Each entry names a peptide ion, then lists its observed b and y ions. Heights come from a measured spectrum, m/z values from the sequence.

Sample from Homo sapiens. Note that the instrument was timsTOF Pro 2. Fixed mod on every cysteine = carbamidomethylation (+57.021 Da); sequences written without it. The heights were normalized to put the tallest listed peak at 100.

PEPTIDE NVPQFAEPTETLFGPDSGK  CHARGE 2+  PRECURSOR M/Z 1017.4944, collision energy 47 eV
503.246 66 y5
560.267 100 y6
586.298 68 b5
657.336 56 b6
707.336 48 y7
820.420 36 y8
1248.611 83 y12
1448.690 37 y14
1595.759 63 y15

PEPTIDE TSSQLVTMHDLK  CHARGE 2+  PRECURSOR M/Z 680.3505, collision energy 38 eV
375.224 100 y3
404.178 95 b4
512.283 35 y4
517.262 86 b5
643.323 35 y5
744.371 55 y6
843.439 65 y7
848.418 5 b8
956.523 28 y8
1084.582 56 y9
1171.614 68 y10

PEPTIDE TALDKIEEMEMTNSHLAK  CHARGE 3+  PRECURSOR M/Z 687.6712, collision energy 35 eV
331.234 27 y3
386.216 28 b7++
401.203 26 b4
451.232 100 y8++
468.293 49 y4
529.298 42 b5
555.325 28 y5
581.273 25 y10++
642.382 19 b6
669.368 60 y6
710.316 28 y12++
766.858 42 y13++
770.416 20 y7
771.425 20 b7
830.905 25 y14++
865.890 20 b15++
888.419 20 y15++
900.467 54 b8
901.456 14 y8
944.961 25 y16++
980.479 24 y17++
1030.499 19 y9
1031.508 14 b9
1160.550 16 b10
1161.539 24 y10
1291.591 30 b11
1419.624 21 y12

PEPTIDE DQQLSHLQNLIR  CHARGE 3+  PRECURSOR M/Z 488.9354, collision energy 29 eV
401.287 37 y3
490.785 38 y8++
515.330 100 y4
547.327 59 y9++
589.302 57 b10++
611.357 9 y10++
643.389 76 y5
709.326 21 b6
756.473 35 y6
893.532 24 y7
980.564 46 y8

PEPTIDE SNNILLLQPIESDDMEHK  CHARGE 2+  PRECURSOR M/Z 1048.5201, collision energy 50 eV
429.209 95 b4
542.293 100 b5
768.461 67 b7
861.341 76 y7
1200.520 31 y10
1441.663 42 y12

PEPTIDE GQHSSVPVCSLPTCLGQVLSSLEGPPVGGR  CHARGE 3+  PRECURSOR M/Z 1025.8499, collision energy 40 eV
289.162 30 y3
485.283 83 y5
576.777 66 b11++
582.336 35 y6
596.279 78 b6
639.357 52 y7
768.400 59 y8
792.400 51 b8
840.895 44 b16++
881.484 52 y9
952.431 48 b9
954.459 46 b18++
962.501 74 y19++
968.516 14 y10
1011.001 67 b19++
1039.463 34 b10
1055.548 38 y11
1062.560 95 y21++
1098.033 69 b21++
1152.547 30 b11
1168.632 43 y12
1219.096 42 b23++
1240.635 100 y24++
1247.607 43 b24++
1267.700 42 y13
1451.215 48 b29++
1680.783 40 b16

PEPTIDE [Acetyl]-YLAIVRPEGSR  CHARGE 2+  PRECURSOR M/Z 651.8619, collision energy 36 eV
262.151 87 y2
390.202 73 b3
503.286 56 b4
602.355 81 b5
701.369 100 y6
800.437 83 y7
913.521 76 y8
984.559 61 y9
1041.573 73 b9